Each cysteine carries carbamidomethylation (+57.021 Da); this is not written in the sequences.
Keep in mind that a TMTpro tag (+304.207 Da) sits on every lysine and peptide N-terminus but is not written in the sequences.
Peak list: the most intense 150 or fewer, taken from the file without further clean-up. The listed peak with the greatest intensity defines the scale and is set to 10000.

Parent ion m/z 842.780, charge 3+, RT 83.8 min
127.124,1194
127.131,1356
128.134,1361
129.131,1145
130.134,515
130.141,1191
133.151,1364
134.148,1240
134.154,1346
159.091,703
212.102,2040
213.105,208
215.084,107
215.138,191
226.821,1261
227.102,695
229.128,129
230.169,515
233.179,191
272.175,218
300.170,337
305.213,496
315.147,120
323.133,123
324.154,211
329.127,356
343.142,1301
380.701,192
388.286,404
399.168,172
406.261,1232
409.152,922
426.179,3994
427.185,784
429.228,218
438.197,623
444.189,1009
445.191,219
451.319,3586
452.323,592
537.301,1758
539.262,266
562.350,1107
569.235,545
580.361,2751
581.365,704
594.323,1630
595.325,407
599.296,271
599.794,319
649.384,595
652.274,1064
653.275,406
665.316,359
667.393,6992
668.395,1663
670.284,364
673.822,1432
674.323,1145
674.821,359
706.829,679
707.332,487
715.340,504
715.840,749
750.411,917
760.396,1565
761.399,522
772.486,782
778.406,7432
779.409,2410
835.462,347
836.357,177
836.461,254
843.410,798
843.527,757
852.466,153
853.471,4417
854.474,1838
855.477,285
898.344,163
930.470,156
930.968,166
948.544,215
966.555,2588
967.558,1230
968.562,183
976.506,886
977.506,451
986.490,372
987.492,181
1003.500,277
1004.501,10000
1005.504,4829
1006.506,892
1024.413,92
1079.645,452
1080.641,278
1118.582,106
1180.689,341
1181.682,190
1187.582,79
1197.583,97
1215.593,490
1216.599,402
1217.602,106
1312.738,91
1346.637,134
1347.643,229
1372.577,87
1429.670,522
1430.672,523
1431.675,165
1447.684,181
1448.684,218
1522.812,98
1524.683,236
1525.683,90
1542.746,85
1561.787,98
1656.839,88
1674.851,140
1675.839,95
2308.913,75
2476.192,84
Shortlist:
1. TMGPSPEPNMTILWSEK | confident
PTMs: only the fixed ones | Chemical formula: C100[13C]14H182N22[15N]4O33S2 | Intensity explained: 80% | Bond coverage: 13 of 16 | Precursor neutral mass: 2525.318 Da | Cleavage: one end was not made by the enzyme
Fragment matches:
mz,ion
451.319,y1+ +K
580.361,y2+ +E
667.393,y3+ +S
853.471,y4+ +W
966.555,y5+ +L
1079.645,y6+ +I
1180.689,y7+ +T
1522.812,y10+ +PNM
406.261,b1+ +T
537.301,b2+ +M
594.323,b3+ +G
778.406,b5+ +PS
1004.501,b7+ +PE
1215.593,b9+ +PN
1346.637,b10+ +M
1447.684,b11+ +T
562.350,y2-H2O+
649.384,y3-H2O+
835.462,y4-H2O+
948.544,y5-H2O+
760.396,b5-H2O+
986.490,b7-H2O+
1197.583,b9-H2O+
1429.670,b11-H2O+
1542.746,b12-H2O+
1656.839,b13-NH3+
750.411,a5+
976.506,a7+
212.102,int. PN
215.138,int. TI
227.102,int. PE
272.175,int. LW-CO
300.170,int. LW
324.154,int. PEP
343.142,int. PNM
438.197,int. PEPN
444.189,int. PNMT
569.235,int. PEPNM
670.284,int. PEPNMT
159.091,immonium W
305.213,whole tag
127.124,tag reporter
127.131,tag reporter
128.134,tag reporter
129.131,tag reporter
130.134,tag reporter
130.141,tag reporter
133.151,tag reporter
134.148,tag reporter
134.154,tag reporter
213.105,int. PN M+1
445.191,int. PNMT M+1
452.323,y1+ M+1
581.365,y2+ M+1
595.325,b3+ M+1
668.395,y3+ M+1
761.399,b5-H2O+ M+1
779.409,b5+ M+1
836.461,y4-H2O+ M+1
854.474,y4+ M+1
855.477,y4+ M+2
967.558,y5+ M+1
968.562,y5+ M+2
977.506,a7+ M+1
987.492,b7-H2O+ M+1
1005.504,b7+ M+1
1006.506,b7+ M+2
1080.641,y6+ M+1
1181.682,y7+ M+1
1216.599,b9+ M+1
1217.602,b9+ M+2
1430.672,b11-H2O+ M+1
1431.675,b11-H2O+ M+2
1448.684,b11+ M+1

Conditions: The peptides result from digestion with trypsin. The instrument in this experiment was Orbitrap Fusion Lumos.